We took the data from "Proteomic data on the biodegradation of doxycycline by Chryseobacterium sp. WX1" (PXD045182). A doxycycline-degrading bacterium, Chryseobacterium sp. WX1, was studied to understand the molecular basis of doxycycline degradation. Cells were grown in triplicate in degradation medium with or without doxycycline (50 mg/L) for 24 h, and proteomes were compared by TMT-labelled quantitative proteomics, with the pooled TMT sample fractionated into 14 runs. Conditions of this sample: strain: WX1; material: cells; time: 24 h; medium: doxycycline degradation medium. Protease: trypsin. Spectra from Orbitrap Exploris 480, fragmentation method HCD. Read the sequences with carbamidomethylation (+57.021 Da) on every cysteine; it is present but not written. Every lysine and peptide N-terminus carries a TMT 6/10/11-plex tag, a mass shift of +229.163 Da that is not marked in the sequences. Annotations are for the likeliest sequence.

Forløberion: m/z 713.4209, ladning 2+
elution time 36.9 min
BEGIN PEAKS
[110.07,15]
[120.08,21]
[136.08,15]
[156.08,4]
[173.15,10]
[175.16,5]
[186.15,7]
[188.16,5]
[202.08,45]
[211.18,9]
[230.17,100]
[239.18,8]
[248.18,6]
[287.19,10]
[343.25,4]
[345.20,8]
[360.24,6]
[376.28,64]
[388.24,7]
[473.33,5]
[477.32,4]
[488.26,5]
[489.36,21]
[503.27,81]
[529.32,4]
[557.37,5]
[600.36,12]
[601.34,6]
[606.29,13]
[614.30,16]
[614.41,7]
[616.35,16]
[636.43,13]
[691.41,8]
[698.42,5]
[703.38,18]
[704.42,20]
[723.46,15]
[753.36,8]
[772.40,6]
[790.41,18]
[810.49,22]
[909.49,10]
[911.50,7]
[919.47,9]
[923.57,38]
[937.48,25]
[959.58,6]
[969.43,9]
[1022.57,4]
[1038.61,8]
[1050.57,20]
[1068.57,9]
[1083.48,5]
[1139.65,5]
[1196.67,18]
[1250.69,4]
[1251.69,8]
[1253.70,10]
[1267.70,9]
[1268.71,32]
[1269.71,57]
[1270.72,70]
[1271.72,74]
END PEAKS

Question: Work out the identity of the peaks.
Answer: 120.08 [imm. F] | 230.17 [whole tag] | 287.19 [b1] | 360.24 [a2] | 376.28 [y1] | 388.24 [b2] | 489.36 [y2] | 503.27 [b3] | 616.35 [b4] | 636.43 [y3] | 703.38 [b5] | 704.42 [precursor-18^2] | 723.46 [y4] | 772.40 [b6-18] | 790.41 [b6] | 810.49 [y5] | 909.49 [a7] | 919.47 [b7-18] | 923.57 [y6] | 937.48 [b7] | 1022.57 [a8] | 1038.61 [y7] | 1050.57 [b8] | 1139.65 [y8]

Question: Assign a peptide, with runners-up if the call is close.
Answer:
* GTDLSSFLK, probability 0.99

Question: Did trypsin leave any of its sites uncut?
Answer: Count: 0.